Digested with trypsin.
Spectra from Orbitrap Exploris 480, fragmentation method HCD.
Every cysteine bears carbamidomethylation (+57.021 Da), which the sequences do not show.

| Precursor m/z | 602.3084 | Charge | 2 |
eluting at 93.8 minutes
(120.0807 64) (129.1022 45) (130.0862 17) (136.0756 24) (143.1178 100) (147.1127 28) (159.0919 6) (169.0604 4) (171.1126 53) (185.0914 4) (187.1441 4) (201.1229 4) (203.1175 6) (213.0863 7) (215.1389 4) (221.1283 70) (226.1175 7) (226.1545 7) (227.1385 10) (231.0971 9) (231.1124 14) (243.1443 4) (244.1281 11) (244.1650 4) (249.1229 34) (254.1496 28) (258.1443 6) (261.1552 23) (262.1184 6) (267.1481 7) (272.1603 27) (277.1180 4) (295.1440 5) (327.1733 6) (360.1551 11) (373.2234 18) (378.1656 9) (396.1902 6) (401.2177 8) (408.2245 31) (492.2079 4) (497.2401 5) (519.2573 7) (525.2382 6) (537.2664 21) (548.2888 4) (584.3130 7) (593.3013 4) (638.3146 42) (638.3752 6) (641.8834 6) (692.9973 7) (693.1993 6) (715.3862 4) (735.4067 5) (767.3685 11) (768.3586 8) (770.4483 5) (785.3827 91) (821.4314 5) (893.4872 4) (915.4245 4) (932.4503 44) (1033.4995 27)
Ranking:
#1 GLTFFTEFNK (0.99)
PTMs: none
Formula: C58H82N12O16
Precursor mass error: +4.2 ppm
Cleavages seen: 8 of 9
Order not fixed by the main ion series: G1-L2
What each peak is: 120.0807 = immonium F; 129.1022 = y1-H2O; 130.0862 = y1-NH3; 143.1178 = a2; 147.1127 = y1; 171.1126 = b2; 187.1441 = internal LT-CO; 213.0863 = internal TE-H2O; 215.1389 = internal LT; 221.1283 = internal TF-CO; 231.0971 = internal TE; 231.1124 = internal TF-H2O; 243.1443 = y2-H2O; 244.1281 = y2-NH3; 244.1650 = a3; 249.1229 = internal TF; 254.1496 = b3-H2O; 261.1552 = y2; 262.1184 = internal FN; 267.1481 = internal FF-CO; 272.1603 = b3; 277.1180 = internal EF; 295.1440 = internal FF; 360.1551 = internal FTE-H2O; 378.1656 = internal FTE; 396.1902 = internal TFF; 401.2177 = b4-H2O; 408.2245 = y3; 492.2079 = internal TEFN; 497.2401 = internal TFFT; 519.2573 = y4-H2O; 537.2664 = y4; 548.2888 = b5-H2O; 593.3013 = precursor-H2O^2; 638.3146 = y5; 767.3685 = y6-H2O; 768.3586 = y6-NH3; 785.3827 = y6; 915.4245 = y7-NH3; 932.4503 = y7; 1033.4995 = y8